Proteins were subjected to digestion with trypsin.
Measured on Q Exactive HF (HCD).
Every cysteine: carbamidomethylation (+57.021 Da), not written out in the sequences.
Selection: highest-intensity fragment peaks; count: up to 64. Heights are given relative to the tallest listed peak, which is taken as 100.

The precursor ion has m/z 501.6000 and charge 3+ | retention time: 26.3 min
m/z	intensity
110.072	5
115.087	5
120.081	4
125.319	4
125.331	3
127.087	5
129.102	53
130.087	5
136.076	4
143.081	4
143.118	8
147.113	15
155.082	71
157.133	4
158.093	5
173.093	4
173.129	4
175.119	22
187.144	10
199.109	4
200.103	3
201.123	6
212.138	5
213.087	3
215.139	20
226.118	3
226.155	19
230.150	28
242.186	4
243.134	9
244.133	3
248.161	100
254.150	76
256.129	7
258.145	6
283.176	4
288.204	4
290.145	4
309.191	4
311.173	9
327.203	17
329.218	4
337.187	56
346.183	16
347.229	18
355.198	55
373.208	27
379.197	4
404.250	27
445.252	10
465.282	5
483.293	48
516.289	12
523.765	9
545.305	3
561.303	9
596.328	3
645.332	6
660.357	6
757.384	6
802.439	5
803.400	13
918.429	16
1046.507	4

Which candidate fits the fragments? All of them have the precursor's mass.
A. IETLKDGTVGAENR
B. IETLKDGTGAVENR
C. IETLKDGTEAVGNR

Select C (IETLKDGTEAVGNR).

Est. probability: 0.99
Labelled peaks:
- y1, 175.119
- y3, 346.183
- y4, 445.252
- y5, 516.289
- y6, 645.332
- y8, 803.400
- y9, 918.429
- y10(2+), 523.765
- b2, 243.134
- y1-NH3, 158.093
- a2, 215.139